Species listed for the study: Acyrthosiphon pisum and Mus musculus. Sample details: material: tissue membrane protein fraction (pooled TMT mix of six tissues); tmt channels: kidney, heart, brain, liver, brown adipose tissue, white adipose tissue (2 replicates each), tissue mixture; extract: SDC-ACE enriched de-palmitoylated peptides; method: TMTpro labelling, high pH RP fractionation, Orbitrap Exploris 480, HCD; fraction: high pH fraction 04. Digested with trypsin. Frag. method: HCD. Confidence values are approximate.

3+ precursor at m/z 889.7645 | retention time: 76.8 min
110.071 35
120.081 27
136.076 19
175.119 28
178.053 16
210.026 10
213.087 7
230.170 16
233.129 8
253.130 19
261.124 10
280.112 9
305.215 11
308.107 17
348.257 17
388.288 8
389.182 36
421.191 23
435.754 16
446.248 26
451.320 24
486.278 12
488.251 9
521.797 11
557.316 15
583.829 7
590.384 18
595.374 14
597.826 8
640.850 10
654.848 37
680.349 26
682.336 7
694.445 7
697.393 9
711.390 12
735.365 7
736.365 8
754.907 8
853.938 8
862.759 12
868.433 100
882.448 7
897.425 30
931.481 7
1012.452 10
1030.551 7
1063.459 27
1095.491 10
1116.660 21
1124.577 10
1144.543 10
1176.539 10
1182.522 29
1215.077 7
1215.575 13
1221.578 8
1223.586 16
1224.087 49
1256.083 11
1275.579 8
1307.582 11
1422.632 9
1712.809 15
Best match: (+304.21)-SVREDGVFNISM(+15.99)DNTC(+57.02)SLFR - probable
Modifications: a TMTpro tag on the N-terminus, oxidation on M12 and carbamidomethylation on C16; Calculated monoisotopic mass: 2666.2753 Da; Mass error: -1.4 ppm; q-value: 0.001; Protein match: GMP synthase [glutamine-hydrolyzing] (Gmps, Q3THK7); Residues: 122-141; Taxon: Mus musculus
Annotated peaks:
120.081 imm F
175.119 y1
305.215 whole tag
446.248 b5(2+)
597.826 b8(2+)
654.848 b9(2+)
682.336 y5
711.390 b10(2+)
754.907 b11(2+)
868.433 parent-CH4SO(3+)
897.425 y7
931.481 b6-NH3
1012.452 y8
1030.551 b7-NH3
1095.491 y9-CH4SO
1182.522 y10-CH4SO
1712.809 y15-CH4SO